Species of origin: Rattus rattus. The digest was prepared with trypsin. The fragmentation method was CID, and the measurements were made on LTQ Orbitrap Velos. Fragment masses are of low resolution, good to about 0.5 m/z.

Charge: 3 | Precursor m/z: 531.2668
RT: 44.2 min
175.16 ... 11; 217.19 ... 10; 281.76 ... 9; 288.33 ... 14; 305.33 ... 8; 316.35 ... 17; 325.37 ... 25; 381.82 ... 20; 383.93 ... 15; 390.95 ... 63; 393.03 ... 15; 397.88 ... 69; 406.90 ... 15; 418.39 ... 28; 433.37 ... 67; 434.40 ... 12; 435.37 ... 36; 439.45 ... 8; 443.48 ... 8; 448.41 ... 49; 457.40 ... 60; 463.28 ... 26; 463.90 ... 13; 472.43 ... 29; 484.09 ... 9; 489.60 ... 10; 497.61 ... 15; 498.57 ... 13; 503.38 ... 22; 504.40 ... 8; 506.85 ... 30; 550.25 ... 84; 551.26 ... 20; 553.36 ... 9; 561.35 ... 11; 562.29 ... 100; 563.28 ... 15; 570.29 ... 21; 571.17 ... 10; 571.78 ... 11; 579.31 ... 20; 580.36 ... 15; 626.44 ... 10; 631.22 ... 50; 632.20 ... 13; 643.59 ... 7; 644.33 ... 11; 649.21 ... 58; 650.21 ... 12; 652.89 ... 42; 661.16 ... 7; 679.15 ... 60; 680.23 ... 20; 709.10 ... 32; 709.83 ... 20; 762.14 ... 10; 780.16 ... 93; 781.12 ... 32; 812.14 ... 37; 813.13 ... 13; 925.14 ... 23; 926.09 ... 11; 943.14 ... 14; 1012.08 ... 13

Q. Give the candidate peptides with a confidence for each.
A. [iTRAQ8plex]-QESYTEDFIR
Est. probability: 0.99

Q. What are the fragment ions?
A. 175.16 -> y1, 390.95 -> y6++, 433.37 -> b1, 434.40 -> b1 iso1, 435.37 -> y3, 448.41 -> b5-H2O++, 457.40 -> b5++, 472.43 -> y7++, 550.25 -> y4, 551.26 -> y4 iso1, 562.29 -> b2, 563.28 -> b2 iso1, 570.29 -> b7-H2O++, 579.31 -> b7++, 631.22 -> b3-H2O, 632.20 -> b3-H2O iso1, 643.59 -> b8-H2O++, 649.21 -> b3, 650.21 -> b3 iso1, 652.89 -> b8++, 661.16 -> y5-H2O, 679.15 -> y5, 680.23 -> y5 iso1, 709.10 -> b9++, 780.16 -> y6, 781.12 -> y6 iso1, 812.14 -> b4, 813.13 -> b4 iso1

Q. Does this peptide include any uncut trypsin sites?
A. There are none.

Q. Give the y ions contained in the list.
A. y1, y3, y4, y5, y6 and y7.

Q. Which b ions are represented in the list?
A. b1, b2, b3, b4, b5, b7, b8 and b9.